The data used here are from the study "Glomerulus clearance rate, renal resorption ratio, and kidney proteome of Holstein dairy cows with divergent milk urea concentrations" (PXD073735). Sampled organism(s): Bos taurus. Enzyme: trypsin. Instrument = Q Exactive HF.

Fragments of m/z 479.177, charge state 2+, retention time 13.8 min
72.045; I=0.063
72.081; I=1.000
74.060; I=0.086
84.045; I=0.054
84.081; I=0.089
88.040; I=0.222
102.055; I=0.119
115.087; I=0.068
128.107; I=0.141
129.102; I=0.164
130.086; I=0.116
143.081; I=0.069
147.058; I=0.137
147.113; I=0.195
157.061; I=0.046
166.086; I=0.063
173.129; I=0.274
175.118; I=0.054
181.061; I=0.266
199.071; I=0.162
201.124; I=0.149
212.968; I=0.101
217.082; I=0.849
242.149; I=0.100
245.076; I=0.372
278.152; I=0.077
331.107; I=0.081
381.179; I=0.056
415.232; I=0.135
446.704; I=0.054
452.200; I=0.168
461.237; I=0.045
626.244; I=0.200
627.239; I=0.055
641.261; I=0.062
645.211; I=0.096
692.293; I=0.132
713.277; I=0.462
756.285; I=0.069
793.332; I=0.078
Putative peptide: DESC[Propionamide]C[Propionamide]MK - high
Mods: propionamide on C4 and propionamide on C5
Calculated monoisotopic mass: 956.3402 Da
Share of listed intensity explained: 46%
Species: Bos taurus
Neutral mass: 956.339 Da
Assignments:
mz,ion
217.082,a2
713.277,y5
245.076,b2
88.040,a1
626.244,y4
147.113,y1
452.200,y3
129.102,y1-H2O
102.055,Imm-E
130.086,y1-NH3
84.081,Imm-K-NH3
278.152,y2
84.045,Imm-E-H2O